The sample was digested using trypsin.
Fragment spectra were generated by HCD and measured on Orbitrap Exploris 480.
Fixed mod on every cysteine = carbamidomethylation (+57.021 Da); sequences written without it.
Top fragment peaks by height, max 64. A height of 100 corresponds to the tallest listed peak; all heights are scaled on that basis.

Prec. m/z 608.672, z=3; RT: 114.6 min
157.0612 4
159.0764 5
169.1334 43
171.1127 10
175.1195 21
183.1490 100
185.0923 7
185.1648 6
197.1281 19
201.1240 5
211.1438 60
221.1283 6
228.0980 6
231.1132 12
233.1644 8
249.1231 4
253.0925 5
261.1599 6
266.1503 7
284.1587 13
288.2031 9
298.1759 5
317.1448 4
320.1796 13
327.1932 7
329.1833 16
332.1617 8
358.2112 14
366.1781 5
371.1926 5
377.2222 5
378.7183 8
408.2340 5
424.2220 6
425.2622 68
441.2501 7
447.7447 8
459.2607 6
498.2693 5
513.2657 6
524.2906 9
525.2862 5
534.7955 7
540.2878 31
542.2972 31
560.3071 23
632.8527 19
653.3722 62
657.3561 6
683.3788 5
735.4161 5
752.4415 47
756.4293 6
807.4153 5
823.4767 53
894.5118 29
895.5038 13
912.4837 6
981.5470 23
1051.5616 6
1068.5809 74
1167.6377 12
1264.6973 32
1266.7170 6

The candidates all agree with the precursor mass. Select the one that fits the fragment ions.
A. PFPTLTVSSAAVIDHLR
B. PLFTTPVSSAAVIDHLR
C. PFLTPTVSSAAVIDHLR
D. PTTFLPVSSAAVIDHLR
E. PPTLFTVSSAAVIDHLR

Candidate B: PLFTTPVSSAAVIDHLR. The number of matched b and y ions is 15 for A, 22 for B, 18 for C, 18 for D and 15 for E.

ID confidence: 99%
Matched peaks: 175.1195 (y1), 288.2031 (y2), 425.2622 (y3), 540.2878 (y4), 653.3722 (y5), 327.1932 (y5++), 752.4415 (y6), 823.4767 (y7), 894.5118 (y8), 981.5470 (y9), 1068.5809 (y10), 534.7955 (y10++), 1167.6377 (y11), 1264.6973 (y12), 632.8527 (y12++), 683.3788 (y13++), 211.1438 (b2), 358.2112 (b3), 459.2607 (b4), 560.3071 (b5), 657.3561 (b6), 756.4293 (b7), 408.2340 (y3-NH3), 735.4161 (y6-NH3), 1051.5616 (y10-NH3), 441.2501 (b4-H2O), 542.2972 (b5-H2O), 912.4837 (b9-H2O), 1266.7170 (b13-H2O), 183.1490 (a2), 159.0764 (internal SA), 169.1334 (internal PV-CO), 171.1127 (internal AV), 197.1281 (internal PV), 221.1283 (internal FT-CO), 231.1132 (internal FT-H2O), 233.1644 (internal LF-CO), 249.1231 (internal FT), 253.0925 (internal DH), 261.1599 (internal LF), 266.1503 (internal PVS-H2O), 284.1587 (internal PVS), 298.1759 (internal TPV), 317.1448 (internal SSAA), 329.1833 (internal SAAV), 366.1781 (internal IDH), 371.1926 (internal PVSS), 513.2657 (internal PVSSAA)